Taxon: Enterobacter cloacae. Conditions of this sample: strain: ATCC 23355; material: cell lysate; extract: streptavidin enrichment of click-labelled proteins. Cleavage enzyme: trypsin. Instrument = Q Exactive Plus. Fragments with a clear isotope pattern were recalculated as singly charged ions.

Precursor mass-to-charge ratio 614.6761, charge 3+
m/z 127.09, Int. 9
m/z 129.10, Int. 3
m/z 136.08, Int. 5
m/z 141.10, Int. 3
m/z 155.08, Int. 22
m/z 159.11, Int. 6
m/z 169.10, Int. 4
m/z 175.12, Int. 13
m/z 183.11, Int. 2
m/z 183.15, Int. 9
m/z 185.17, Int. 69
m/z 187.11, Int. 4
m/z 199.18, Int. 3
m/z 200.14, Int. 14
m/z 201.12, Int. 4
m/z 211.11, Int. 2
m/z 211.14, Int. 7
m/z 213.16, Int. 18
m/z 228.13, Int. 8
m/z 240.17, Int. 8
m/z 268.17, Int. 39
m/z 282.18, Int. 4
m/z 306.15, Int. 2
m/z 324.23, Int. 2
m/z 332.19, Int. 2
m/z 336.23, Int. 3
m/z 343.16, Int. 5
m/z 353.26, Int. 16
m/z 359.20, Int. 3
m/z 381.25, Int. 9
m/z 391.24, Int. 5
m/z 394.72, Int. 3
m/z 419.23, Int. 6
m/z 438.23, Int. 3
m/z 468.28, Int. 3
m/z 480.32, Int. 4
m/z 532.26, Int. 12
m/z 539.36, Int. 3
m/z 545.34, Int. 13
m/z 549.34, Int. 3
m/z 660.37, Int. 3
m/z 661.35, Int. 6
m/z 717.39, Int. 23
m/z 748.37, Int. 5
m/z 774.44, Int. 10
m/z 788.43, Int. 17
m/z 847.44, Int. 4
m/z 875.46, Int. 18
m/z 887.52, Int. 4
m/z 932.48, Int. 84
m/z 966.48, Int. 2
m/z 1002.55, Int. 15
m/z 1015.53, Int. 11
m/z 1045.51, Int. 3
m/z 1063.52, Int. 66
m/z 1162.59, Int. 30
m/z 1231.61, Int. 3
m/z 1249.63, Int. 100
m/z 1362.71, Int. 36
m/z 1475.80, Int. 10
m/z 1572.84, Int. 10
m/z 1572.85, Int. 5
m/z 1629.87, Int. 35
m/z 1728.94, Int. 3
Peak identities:
- 175.12: y1
- 545.34: y4
- 660.37: y5
- 717.39: y6
- 359.20: y6++
- 788.43: y7
- 394.72: y7++
- 875.46: y8
- 438.23: y8++
- 932.48: y9
- 1063.52: y10
- 1162.59: y11
- 1249.63: y12
- 1362.71: y13
- 1475.80: y14
- 1572.84: y15
- 1629.87: y16
- 1728.94: y17
- 213.16: b2
- 480.32: b5
- 200.14: y3-NH3++
- 1045.51: y10-H2O
- 1231.61: y12-H2O
- 185.17: a2
- 127.09: int. GP-CO
- 155.08: int. GP
- 159.11: int. SV-CO
- 169.10: int. SV-H2O
- 183.11: int. IS-H2O
- 183.15: int. PL-CO
- 187.11: int. SV
- 201.12: int. IS
- 211.14: int. PL
- 268.17: int. GPL
- 324.23: int. PLI
- 381.25: int. GPLI
Proposed sequence: LVGPLISVMGSAGDELKR
Certainty: 0.99
Modified residues: none
Chemical formula: C80H140N22O25S
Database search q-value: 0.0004
Taxon: Enterobacter cloacae
Observed mass: 1841.006 Da
Order not shown by the fragments: E15-K17